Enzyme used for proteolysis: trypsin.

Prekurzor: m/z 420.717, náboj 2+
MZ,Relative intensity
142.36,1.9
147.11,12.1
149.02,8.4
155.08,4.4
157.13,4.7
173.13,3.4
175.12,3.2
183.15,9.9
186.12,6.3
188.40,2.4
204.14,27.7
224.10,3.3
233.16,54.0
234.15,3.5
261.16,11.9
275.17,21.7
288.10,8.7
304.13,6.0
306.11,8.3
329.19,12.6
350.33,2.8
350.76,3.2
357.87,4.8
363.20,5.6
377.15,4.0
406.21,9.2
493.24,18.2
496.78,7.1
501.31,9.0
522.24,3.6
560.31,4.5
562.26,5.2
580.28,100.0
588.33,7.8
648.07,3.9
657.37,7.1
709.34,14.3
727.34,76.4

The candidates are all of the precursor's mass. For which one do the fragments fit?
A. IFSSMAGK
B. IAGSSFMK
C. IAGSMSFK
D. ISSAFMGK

Candidate A. Totals of matched b and y ions: 8 for A, 3 for B, 3 for C and 3 for D.

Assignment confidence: very high
Matched peaks:
m/z 147.11: y1+
m/z 186.12: y2-H2O+
m/z 204.14: y2+
m/z 233.16: a2+
m/z 261.16: b2+
m/z 275.17: y3+
m/z 288.10: int(SSM-H2O)
m/z 306.11: int(SSM)
m/z 377.15: int(SSMA)
m/z 406.21: y4+
m/z 493.24: y5+
m/z 562.26: y6-H2O+
m/z 580.28: y6+
m/z 709.34: y7-H2O+
m/z 727.34: y7+